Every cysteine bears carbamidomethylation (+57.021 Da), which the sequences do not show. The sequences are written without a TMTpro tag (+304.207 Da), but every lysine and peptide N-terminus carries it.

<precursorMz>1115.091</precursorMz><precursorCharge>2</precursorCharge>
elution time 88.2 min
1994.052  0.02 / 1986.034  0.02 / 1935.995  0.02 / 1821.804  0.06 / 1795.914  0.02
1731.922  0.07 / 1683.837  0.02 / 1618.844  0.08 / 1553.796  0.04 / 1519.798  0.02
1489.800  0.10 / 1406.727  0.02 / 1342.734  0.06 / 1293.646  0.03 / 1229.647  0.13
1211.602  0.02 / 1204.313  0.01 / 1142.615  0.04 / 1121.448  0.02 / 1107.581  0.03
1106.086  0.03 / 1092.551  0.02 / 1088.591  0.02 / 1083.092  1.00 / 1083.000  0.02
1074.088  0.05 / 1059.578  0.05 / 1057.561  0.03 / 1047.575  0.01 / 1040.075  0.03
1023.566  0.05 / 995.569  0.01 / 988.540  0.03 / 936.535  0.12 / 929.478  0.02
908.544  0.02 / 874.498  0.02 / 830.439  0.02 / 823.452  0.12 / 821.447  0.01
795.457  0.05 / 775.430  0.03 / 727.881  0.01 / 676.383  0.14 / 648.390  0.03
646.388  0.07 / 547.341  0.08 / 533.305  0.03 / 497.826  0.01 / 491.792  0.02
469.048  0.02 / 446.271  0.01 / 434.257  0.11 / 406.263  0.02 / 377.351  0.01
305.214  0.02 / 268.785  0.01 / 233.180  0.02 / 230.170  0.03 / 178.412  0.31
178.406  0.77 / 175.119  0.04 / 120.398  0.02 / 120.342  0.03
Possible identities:
1. ELEFLSM[Oxidation]ANVELSSLAR	0.99
PTMs: oxidation on M7
Calculated mass: 2228.1683 Da
Cleavages seen: 14 of 16
Source protein: Acidic leucine-rich nuclear phosphoprotein 32 family member E (ANP32E, Q9BTT0)
Protein positions: 43-59
Residues whose order the peaks leave open: S14-A16
Identified fragments: 1083.092 parent-64(2+), 676.383 b_3, 1229.647 y_12-64, 823.452 b_4, 936.535 b_5, 434.257 b_1, 1489.800 y_14-64, 547.341 b_2, 1618.844 y_15-64, 1731.922 y_16-64, 646.388 y_6, 1342.734 y_13-64, 795.457 a_4, 1059.578 y_10, 1023.566 b_6, 1142.615 y_11-64, 175.119 y_1, 1553.796 y_14, 533.305 y_5, 1293.646 y_12, 648.390 a_3, 1106.086 parent-18(2+), 775.430 y_7, 988.540 y_9, 406.263 a_1, 1795.914 y_16, 305.214 intact tag, 1519.798 b_11-64, 908.544 a_5, 1406.727 y_13, 874.498 y_8, 446.271 y_4, 995.569 a_6

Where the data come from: The sample derives from Homo sapiens. Recorded for this sample: strain: HCT116; material: cell lysate; extract: soluble fraction after 48-58 °C heat gradient; multiplexed treatments: water control, O-acetyl-ADP-ribose, ADP-ribose, nicotinamide, NAD, AMP (1 mM each). The digest was prepared with trypsin. Precursors were fragmented using HCD; instrument: Orbitrap Fusion Lumos.